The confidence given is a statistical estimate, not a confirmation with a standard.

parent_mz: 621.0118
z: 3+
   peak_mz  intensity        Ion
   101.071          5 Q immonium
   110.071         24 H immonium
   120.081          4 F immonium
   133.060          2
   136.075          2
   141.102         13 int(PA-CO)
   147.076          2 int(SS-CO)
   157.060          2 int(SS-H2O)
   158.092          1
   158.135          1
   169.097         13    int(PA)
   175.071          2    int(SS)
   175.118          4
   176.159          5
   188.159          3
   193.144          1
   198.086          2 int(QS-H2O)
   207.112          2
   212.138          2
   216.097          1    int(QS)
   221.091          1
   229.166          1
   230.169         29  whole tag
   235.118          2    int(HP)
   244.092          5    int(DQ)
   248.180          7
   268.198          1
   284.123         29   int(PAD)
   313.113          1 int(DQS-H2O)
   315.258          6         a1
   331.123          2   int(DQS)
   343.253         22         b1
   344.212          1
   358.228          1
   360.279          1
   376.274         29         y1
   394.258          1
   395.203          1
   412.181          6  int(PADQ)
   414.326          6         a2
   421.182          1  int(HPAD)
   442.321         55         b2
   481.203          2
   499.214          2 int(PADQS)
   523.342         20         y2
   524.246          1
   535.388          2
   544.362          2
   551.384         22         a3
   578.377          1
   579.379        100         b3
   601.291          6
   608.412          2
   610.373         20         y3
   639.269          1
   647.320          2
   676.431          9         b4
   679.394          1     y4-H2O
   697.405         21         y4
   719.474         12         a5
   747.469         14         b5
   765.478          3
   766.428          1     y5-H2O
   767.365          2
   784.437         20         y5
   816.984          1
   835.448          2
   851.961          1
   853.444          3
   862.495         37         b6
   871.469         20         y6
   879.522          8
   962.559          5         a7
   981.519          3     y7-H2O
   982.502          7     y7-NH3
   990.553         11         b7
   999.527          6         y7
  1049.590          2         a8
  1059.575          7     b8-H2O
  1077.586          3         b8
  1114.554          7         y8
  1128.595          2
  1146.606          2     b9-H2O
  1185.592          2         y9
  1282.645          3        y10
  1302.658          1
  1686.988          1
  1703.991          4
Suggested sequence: [+229.1629]-LVHPADQSSSSFK[+229.1629] (99%)
Elemental formula: C77[13C]8H135N19[15N]2O25 | Theoretical neutral mass: 1860.0147 Da | Mass error: -0.6 ppm | Intensity explained: 88% | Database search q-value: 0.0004

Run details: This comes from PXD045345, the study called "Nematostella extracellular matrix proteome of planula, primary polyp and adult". The sample comes from Nematostella vectensis. Experimental condition: material: decellularized mesoglea (extracellular matrix). The protein sample was treated with trypsin for digestion. Acquisition was done on Q Exactive.